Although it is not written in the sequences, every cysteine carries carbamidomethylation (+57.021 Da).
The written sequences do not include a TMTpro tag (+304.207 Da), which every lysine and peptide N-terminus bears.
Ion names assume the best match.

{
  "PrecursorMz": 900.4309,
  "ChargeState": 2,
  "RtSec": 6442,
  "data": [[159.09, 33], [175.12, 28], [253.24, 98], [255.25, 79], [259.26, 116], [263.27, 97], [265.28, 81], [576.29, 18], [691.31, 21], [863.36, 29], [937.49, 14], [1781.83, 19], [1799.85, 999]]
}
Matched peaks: 175.12 -> y(1) +R, 576.29 -> y(4) +WTN, 691.31 -> y(5) +D, 863.36 -> y(7) +GD, 937.49 -> b(5), 1799.85 -> precursor, 159.09 -> imm W
Assignment: EQFLDGDDWTNR
Estimated probability: 0.90
Mods: only the fixed ones
Calculated mass: 1798.8447 Da
Error: +1.4 ppm
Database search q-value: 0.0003
Observed mass: 1798.847 Da

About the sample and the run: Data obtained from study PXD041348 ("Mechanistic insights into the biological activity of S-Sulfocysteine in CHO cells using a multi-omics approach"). Derived from Cricetulus griseus. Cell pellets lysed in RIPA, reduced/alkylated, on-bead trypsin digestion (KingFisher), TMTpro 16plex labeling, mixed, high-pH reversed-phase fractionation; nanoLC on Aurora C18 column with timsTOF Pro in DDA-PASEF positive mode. Conditions of this sample: run type: fraction series; strain: CHO-K1 GS; material: cells; extract: tryptic peptides, high pH reversed-phase fraction; fraction: fraction 1. Proteolysis: trypsin. Instrument | timsTOF Pro.